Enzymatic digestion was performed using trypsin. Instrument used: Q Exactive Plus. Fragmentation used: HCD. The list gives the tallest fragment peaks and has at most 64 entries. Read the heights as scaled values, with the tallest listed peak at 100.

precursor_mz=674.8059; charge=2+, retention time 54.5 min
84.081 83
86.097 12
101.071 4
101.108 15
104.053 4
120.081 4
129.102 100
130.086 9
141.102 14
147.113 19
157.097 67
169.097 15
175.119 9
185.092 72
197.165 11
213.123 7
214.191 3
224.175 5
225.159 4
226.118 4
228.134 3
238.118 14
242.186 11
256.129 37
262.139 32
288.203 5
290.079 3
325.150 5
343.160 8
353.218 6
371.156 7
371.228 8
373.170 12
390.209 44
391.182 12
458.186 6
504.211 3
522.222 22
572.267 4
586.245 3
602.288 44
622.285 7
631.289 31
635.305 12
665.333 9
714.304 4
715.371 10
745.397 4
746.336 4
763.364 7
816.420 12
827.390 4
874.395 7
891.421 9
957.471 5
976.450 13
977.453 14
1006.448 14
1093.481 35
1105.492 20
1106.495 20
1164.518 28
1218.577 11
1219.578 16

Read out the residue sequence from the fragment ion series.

A precursor at m/z 674.8059 with charge 2+ means a neutral mass of 1347.597 Da.

y-ion series, C-terminus onward, starting at 19.018 (water plus a proton):
y1 147.113: +128.095 = K
y2 262.139: +115.026 = D
y3 391.182: +129.043 = E
y4 522.222: +131.040 = M
y5 635.305: +113.083 = L/I
y6 763.364: +128.059 = Q
y7 891.421: +128.057 = Q
y8 1006.448: +115.027 = D
y9 1093.481: +87.033 = S
y10 1164.518: +71.037 = A
Remaining mass between the last y ion and MH+: 184.09 = a gap, perhaps P + S

From a start of one proton (1.007), the b ions read from the N-terminal end:
b2 185.092: +184.085 = a gap, perhaps P + S
b3 256.129: +71.037 = A
b4 343.160: +87.031 = S
b5 458.186: +115.026 = D
b6 586.245: +128.059 = Q
b7 714.304: +128.059 = Q
b8 827.390: +113.086 = L/I

Putting the steps together: <gap 184.085>ASDQQLMEDK. This is not a full sequence. L stands for leucine or isoleucine, which have the same mass.

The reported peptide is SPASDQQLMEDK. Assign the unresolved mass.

- SP: calculated 184.085, observed 184.085
The whole peptide comes to 1347.598 Da, against 1347.597 measured.

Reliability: near certain, 99%
Fragment matches:
| m/z | ion |
|---|---|
| 147.113 | y1 |
| 262.139 | y2 |
| 391.182 | y3 |
| 522.222 | y4 |
| 635.305 | y5 |
| 763.364 | y6 |
| 891.421 | y7 |
| 1006.448 | y8 |
| 1093.481 | y9 |
| 1164.518 | y10 |
| 631.289 | y11++ |
| 185.092 | b2 |
| 256.129 | b3 |
| 343.160 | b4 |
| 458.186 | b5 |
| 586.245 | b6 |
| 714.304 | b7 |
| 827.390 | b8 |
| 129.102 | y1-H2O |
| 130.086 | y1-NH3 |
| 373.170 | y3-H2O |
| 504.211 | y4-H2O |
| 746.336 | y6-NH3 |
| 874.395 | y7-NH3 |
| 622.285 | y11-H2O++ |
| 238.118 | b3-H2O |
| 325.150 | b4-H2O |
| 157.097 | a2 |
| 228.134 | a3 |
| 141.102 | int(PA-CO) |
| 169.097 | int(PA) |
| 371.156 | int(PASD) |
| 84.081 | K-NH3 immonium |
| 86.097 | L/I immonium |
| 101.071 | Q immonium |
| 101.108 | K immonium |
| 104.053 | M immonium |
Probable co-eluting peptide: KLEC[+57.0215]TLPDGTGR/2 at m/z 673.84, with y1 175.119, b2 242.186, b3 371.228, y4 390.209, y6 602.288, y7 715.371, y8 816.420, b8 957.471, y9 976.450, y10 1105.492, y11 1218.577